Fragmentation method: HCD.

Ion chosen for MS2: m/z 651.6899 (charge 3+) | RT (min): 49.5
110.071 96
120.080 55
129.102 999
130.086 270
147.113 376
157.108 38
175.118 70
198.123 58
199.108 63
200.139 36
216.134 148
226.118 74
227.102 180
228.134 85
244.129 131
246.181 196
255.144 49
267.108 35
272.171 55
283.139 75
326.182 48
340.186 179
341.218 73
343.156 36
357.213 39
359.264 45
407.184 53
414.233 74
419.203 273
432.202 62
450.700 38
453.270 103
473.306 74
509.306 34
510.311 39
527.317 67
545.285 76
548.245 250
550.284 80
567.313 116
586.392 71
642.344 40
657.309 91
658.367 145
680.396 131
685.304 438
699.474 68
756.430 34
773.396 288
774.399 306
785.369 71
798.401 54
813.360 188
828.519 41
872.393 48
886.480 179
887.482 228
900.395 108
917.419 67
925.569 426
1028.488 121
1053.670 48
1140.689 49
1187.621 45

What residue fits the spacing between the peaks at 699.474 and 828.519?
The gap is 129.045, which matches glutamate (E), residue mass 129.043.

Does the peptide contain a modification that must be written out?
No modifications to list.

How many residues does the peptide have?
Residue count: 16.

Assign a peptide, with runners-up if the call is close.
1. RFDEHQSKPEILNLVK: confident

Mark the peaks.
y1 147.113; y2 246.181; y3 359.264; y4 473.306; y5 586.392; y6 699.474; y7 828.519; y8 925.569; y9 1053.670; y10 1140.689; b3 419.203; b4 548.245; b5 685.304; b5²⁺ 343.156; b6 813.360; b6²⁺ 407.184; b7 900.395; b7²⁺ 450.700; b8 1028.488; y1-H2O 129.102; y1-NH3 130.086; a5 657.309; a6 785.369; a7 872.393; internal SK-H2O 198.123; internal PE-CO 199.108; internal LN-CO 200.139; internal SK 216.134; internal PE 227.102; internal LN 228.134; internal EH 267.108; internal PEI 340.186; internal ILN 341.218; internal PEIL 453.270; internal PEILN 567.313; internal PEILNL 680.396; H immonium 110.071; F immonium 120.080

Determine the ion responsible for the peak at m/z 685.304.
The ion observed at m/z 685.304 is b5. It represents the first 5 residues (RFDEH), charge 1+.